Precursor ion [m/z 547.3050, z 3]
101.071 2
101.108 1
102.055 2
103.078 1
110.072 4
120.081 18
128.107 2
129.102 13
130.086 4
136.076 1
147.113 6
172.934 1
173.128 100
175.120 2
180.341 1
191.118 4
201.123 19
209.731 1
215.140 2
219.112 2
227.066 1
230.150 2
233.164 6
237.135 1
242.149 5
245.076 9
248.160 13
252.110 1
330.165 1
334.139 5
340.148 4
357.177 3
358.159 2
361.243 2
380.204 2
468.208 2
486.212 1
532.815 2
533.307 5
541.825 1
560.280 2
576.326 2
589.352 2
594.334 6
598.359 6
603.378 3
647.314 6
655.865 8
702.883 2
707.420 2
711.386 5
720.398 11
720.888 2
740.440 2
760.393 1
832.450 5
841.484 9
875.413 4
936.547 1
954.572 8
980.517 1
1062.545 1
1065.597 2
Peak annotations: 147.113 y1; 248.160 y2; 361.243 y3; 603.378 y5; 740.440 y6; 841.484 y7; 954.572 y8; 541.825 y9^2; 598.359 y10^2; 655.865 y11^2; 720.398 y12^2; 201.123 b2; 330.165 b3; 129.102 y1-H2O; 130.086 y1-NH3; 230.150 y2-H2O; 936.547 y8-H2O; 1065.597 y9-NH3; 532.815 y9-H2O^2; 533.307 y9-NH3^2; 589.352 y10-H2O^2; 711.386 y12-H2O^2; 173.128 a2; 215.140 internal LT; 227.066 internal ED-H2O; 242.149 internal LQ; 245.076 internal ED; 252.110 internal HN; 340.148 internal LED-H2O; 357.177 internal DLQ; 358.159 internal LED; 380.204 internal HNK; 101.071 immonium Q; 101.108 immonium K; 102.055 immonium E; 110.072 immonium H
Suggested sequence: SLEDLQLTHNKITK [99%]
Modifications: none; Monoisotopic mass: 1638.8941 Da; Error: -0.6 ppm; Matched intensity: 75%; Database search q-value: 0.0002; Protein match: Lumican (LUM, P51884); Position in protein: 138-151; Taxon: Homo sapiens; Order not fixed by the main ion series: S1-L2, N10-K11
Probable co-eluting peptide: FADLSEAANR/2 at m/z 547.27, with 175.120 y1; 219.112 b2; 334.139 b3; 560.280 y5; 647.314 y6; 760.393 y7

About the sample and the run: The sample material stems from Homo sapiens. Recorded for this sample: run type: fraction series; material: kidney cortex biopsy, pooled; fraction: gel slice 13. The proteins had been digested by trypsin. Data acquired on Q Exactive HF.